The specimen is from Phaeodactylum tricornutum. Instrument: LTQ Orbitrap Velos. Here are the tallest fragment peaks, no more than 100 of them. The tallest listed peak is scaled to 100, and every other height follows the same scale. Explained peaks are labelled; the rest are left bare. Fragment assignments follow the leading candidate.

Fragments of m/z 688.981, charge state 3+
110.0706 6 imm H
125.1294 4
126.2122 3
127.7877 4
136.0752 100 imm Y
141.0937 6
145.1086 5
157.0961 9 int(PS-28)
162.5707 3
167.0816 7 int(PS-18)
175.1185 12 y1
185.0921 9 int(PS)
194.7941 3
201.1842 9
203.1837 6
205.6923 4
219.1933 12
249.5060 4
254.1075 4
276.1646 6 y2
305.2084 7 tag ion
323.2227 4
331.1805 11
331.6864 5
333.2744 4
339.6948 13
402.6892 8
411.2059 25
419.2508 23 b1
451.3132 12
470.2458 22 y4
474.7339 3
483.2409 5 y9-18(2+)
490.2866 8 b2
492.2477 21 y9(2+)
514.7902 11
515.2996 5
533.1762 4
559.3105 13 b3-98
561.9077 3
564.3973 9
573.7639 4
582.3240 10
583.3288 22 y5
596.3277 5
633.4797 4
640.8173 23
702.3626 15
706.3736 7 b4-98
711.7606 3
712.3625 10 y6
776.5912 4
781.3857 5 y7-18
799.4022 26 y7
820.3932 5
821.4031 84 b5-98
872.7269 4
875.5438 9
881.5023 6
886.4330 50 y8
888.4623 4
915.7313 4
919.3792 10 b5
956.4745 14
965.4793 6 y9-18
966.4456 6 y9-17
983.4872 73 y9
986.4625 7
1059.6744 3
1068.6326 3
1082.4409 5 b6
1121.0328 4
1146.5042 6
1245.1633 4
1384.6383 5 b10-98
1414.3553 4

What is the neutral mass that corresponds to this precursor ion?
(m/z − 1.00728) × 3 = 2063.921 Da.

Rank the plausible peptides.
1. [iTRAQ8plex]-NAS[Phospho]FDYPSSEIGHTR	firm, 99%

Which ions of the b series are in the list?
b1, b2, b5 and b6.

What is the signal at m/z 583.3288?
m/z 583.3288 is y5: the last 5 residues (IGHTR), charge 1+.